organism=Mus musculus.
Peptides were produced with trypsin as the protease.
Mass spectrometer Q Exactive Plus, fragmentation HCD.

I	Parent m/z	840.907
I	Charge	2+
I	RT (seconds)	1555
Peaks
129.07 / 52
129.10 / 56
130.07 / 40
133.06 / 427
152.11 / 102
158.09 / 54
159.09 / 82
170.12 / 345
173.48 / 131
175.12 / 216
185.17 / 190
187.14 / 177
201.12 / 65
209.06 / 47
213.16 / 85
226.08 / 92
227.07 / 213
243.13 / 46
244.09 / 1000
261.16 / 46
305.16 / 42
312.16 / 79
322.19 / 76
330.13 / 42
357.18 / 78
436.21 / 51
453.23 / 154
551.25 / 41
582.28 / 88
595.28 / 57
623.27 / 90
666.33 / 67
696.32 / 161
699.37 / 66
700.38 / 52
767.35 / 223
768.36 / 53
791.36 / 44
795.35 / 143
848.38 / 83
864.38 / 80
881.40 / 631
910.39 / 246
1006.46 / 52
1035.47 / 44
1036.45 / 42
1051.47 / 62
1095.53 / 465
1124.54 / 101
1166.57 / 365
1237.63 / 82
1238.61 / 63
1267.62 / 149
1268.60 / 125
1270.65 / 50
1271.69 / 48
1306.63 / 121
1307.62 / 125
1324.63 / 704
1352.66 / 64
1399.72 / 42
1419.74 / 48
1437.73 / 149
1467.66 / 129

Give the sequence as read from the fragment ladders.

The precursor appears at m/z 840.907 with charge 2+; its neutral mass is 1679.799 Da.

y series, reading in from the C-terminus, initial value water plus a proton (19.018):
y1 175.12: +156.10 = R
y2 322.19: +147.07 = F
y3 453.23: +131.04 = M
y4 582.28: +129.05 = E
y5 696.32: +114.04 = N
y6 767.35: +71.03 = A
y7 881.40: +114.05 = N
y? 1095.53: +214.13 = a gap (could be L/I + T, in either order)
y? 1166.57: +71.04 = A
y? 1267.62: +101.05 = T
y? 1324.63: +57.01 = G
y? 1437.73: +113.10 = L/I
Step from the final y ion to the whole peptide (MH+): 243.08 = a gap (could be D + Q, or E + N, in either order)

We read the b series from the N-terminus, starting from a proton (1.007):
b2 244.09: +243.08 = a gap (could be D + Q, or E + N, or G + W, in either order)
b3 357.18: +113.09 = L/I

Together the steps give [gap 243.08]LGTA[gap 214.13]NANEMFR, with each open stretch written as its mass. L = Leu or Ile.

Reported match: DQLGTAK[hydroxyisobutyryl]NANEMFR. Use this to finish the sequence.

243.08: DQ, 243.086 by calculation
214.13: K[hydroxyisobutyryl], 214.132 by calculation
Total: 1679.794 Da calculated, 1679.799 Da from the precursor.

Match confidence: probable
Ion assignments:
m/z 175.12: y1
m/z 322.19: y2
m/z 453.23: y3
m/z 582.28: y4
m/z 696.32: y5
m/z 767.35: y6
m/z 881.40: y7
m/z 1095.53: y8
m/z 1166.57: y9
m/z 1267.62: y10
m/z 1324.63: y11
m/z 1437.73: y12
m/z 244.09: b2
m/z 357.18: b3
m/z 158.09: y1-NH3
m/z 305.16: y2-NH3
m/z 864.38: y7-NH3
m/z 1306.63: y11-H2O
m/z 1307.62: y11-NH3
m/z 226.08: b2-H2O
m/z 227.07: b2-NH3